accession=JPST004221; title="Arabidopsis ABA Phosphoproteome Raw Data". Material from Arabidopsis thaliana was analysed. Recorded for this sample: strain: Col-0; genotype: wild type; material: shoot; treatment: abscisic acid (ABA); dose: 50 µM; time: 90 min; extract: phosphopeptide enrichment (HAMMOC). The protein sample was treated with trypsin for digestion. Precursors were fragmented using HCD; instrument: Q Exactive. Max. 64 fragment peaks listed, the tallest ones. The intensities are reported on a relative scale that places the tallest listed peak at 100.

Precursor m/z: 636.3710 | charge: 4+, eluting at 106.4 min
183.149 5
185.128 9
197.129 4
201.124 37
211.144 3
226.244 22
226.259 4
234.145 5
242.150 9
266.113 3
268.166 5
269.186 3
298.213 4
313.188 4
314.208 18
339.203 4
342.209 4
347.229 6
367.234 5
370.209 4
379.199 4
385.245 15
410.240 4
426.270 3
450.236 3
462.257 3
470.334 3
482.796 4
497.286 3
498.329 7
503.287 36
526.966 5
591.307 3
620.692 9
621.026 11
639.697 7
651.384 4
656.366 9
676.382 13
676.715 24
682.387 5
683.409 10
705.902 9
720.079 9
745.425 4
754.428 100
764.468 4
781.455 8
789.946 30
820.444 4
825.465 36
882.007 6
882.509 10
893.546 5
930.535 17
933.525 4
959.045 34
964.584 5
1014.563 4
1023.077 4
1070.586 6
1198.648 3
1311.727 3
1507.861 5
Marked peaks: 234.145: y2 +SK; 347.229: y3 +L; 462.257: y4 +D; 820.444: y7 +TKE; 933.525: y8 +L; 1070.586: y9 +H; 1198.648: y10 +Q; 1311.727: y11 +L; 656.366: y11^2+; 705.902: y12^2+ +V; 1507.861: y13 +P; 754.428: y13^2+; 503.287: y13^3+; 789.946: y14^2+ +A; 526.966: y14^3+; 825.465: y15^2+ +A; 882.007: y16^2+ +L; 930.535: y17^2+ +P; 620.692: y17^3+; 959.045: y18^2+ +G; 639.697: y18^3+; 1023.077: y19^2+ +Q; 682.387: y19^3+; 720.079: y20^3+ +L; 781.455: y22^3+ +LA; 201.124: b2 +SL; 314.208: b3 +L; 385.245: b4 +A; 498.329: b5 +L; 683.409: b7 +QG; 893.546: b9 +PL; 964.584: b10 +A; 745.425: y13-18^2+; 1014.563: y19-17^2+; 367.234: b4-18; 470.334: a5; 183.149: int(PL-28); 185.128: int(LA); 197.129: int(PV); 211.144: int(PL); 242.150: int(LQ); 268.166: int(GPL); 298.213: int(LLA); 313.188: int(ALQ); 339.203: int(GPLA); 370.209: int(ALQG); 426.270: int(LALQ); 621.026: y17^3+ iso1; 882.509: y16^2+ iso1
ID: SLLALQGPLAAPVLQHLTKEDLSK (very strong, 99%)
PTMs: none
Molecular formula: C115H196N30O34
Theoretical neutral mass: 2541.4530 Da
Mass error: +0.7 ppm
Intensity explained: 84%
Bond coverage: 19 of 23
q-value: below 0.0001
Neutral mass: 2541.455 Da
Order not fixed by the main ion series: S1-L2, T18-E20, S23-K24